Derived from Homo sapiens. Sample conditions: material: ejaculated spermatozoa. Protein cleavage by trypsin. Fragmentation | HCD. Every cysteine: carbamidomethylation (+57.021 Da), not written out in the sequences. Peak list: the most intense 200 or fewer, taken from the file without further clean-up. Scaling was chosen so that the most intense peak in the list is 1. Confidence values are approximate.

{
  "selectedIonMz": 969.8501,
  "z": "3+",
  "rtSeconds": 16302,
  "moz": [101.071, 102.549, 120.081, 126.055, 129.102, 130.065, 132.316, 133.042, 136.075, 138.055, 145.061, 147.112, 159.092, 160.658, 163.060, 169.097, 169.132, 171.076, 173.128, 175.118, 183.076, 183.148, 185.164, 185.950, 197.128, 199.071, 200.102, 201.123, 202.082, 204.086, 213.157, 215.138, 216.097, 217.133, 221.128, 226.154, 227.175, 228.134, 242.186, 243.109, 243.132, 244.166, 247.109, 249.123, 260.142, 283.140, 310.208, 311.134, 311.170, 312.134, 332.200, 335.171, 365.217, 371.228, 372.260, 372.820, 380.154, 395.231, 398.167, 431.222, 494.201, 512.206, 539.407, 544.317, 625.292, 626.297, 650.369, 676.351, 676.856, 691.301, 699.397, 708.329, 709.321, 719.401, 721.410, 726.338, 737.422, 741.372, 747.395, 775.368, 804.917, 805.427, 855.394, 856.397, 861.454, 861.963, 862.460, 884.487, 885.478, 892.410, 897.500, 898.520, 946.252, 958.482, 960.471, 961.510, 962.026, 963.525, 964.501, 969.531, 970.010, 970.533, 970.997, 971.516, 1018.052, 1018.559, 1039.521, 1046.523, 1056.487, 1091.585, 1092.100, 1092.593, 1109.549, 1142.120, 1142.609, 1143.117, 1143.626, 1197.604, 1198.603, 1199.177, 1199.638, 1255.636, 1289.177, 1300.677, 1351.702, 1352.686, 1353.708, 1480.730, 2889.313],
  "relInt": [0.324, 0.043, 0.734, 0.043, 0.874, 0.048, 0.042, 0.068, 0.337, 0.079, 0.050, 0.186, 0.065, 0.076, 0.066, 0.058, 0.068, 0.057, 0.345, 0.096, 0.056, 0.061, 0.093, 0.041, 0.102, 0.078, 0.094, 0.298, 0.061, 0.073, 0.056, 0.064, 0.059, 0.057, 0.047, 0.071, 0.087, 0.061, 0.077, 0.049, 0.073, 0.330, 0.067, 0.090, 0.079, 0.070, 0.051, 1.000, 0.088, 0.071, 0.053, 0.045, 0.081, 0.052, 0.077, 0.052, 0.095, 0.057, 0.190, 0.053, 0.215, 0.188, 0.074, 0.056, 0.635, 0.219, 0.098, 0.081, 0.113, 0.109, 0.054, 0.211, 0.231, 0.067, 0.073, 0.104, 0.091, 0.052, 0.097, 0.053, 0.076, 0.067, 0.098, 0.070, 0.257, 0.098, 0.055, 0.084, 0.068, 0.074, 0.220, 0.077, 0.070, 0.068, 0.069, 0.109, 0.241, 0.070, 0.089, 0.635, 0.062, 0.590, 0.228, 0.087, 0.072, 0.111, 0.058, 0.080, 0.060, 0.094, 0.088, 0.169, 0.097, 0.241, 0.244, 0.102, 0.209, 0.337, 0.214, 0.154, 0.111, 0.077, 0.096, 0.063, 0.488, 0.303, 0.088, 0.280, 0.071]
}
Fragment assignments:
| m/z | ion |
|---|---|
| 311.134 | b3+ |
| 129.102 | y1-H2O+ |
| 120.081 | imm(F) |
| 625.292 | b6+ |
| 1351.702 | y11+ |
| 173.128 | internal LS-CO |
| 136.075 | imm(Y) |
| 244.166 | y2+ |
| 101.071 | imm(Q) |
| 201.123 | internal LS |
| 1480.730 | y12+ |
| 861.454 | y14++ |
| 1142.120 | y19++ |
| 709.321 | b7-NH3+ |
| 626.297 | b6+ 13C |
| 494.201 | b5-H2O+ |
| 708.329 | b7-H2O+ |
| 398.167 | b4+ |
| 512.206 | b5+ |
| 147.112 | y1+ |
| 676.856 | y11++ 13C |
| 1018.559 | y17++ 13C |
| 961.510 | y16++ |
| 726.338 | b7+ |
| 197.128 | internal LT-H2O |
| 855.394 | b8-H2O+ |
| 650.369 | y5+ |
| 380.154 | b4-H2O+ |
| 200.102 | internal AQ |
| 1091.585 | y9+ |
| 249.123 | internal TF |
| 964.501 | b17-NH3++ |
| 227.175 | internal IL |
| 676.351 | y11++ |
| 260.142 | internal MK |
| 372.260 | y3+ |
| 242.186 | internal LK |
| 804.917 | y13++ |
| 721.410 | y6+ |
| 243.132 | internal EL |
| 1018.052 | y17++ |
| 226.154 | y2-H2O+ |
| 312.134 | b3+ 13C |
| 283.140 | a3+ |
| 963.525 | y8+ |
| 856.397 | b8-H2O+ 13C |
| 215.138 | internal LT |
| 228.134 | internal NL |
| 202.082 | internal SN |
| 1056.487 | b10-NH3+ |
| 216.097 | internal QS |
| 183.076 | b2+ |
| 371.228 | internal LKE |
| 221.128 | internal TF-CO |
Suggested sequence: [Gln->pyro-Glu]-QAQSNLTFLSILKEPYQELAFMKPK
Confidence: secure, 99%
Competing matches: none
Elemental formula: C135H211N31O38S; Monoisotopic mass: 2906.5252 Da; Source protein: Dynein axonemal heavy chain 2 (DNAH2, Q9P225)